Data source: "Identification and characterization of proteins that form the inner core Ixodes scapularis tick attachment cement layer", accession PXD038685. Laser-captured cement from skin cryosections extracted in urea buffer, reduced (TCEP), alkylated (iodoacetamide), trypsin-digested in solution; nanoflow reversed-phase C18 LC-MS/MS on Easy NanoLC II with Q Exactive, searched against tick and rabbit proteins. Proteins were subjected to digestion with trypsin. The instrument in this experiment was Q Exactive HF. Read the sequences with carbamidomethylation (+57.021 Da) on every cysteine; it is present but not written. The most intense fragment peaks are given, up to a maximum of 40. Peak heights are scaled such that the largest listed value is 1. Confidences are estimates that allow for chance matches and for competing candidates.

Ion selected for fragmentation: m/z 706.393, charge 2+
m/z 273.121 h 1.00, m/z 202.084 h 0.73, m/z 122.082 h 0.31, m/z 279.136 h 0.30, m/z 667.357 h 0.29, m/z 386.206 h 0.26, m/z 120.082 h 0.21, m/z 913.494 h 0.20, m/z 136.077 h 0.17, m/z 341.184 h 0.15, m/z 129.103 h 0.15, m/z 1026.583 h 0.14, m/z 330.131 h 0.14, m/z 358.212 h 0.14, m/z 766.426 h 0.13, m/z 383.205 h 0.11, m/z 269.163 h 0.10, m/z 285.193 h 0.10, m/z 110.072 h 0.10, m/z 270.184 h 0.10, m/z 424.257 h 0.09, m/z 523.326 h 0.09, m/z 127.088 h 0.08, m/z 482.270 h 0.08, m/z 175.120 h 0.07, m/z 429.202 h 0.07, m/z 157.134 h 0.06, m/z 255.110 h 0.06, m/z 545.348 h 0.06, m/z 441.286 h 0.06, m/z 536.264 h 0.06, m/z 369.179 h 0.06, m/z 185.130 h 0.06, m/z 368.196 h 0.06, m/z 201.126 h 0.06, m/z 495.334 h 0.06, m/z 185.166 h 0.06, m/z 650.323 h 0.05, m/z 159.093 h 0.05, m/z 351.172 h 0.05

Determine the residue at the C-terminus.
Residue: leucine or isoleucine (L/I).

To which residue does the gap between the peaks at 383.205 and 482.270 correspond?
The peaks are 99.065 apart, matching valine (V) with residue mass 99.068.

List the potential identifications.
SNAILFVGQVNHL, 0.99

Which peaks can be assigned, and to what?
269.163: y2
383.205: y3
482.270: y4
667.357: y6
766.426: y7
913.494: y8
1026.583: y9
202.084: b2
273.121: b3
386.206: b4
255.110: b3-H2O
368.196: b4-H2O
369.179: b4-NH3
358.212: a4
157.134: AI-CO internal
185.130: AI internal
110.072: immonium H
120.082: immonium F

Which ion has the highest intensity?
The peak at m/z 273.121 belongs to b3, i.e. the first 3 residues (SNA), charge 1+.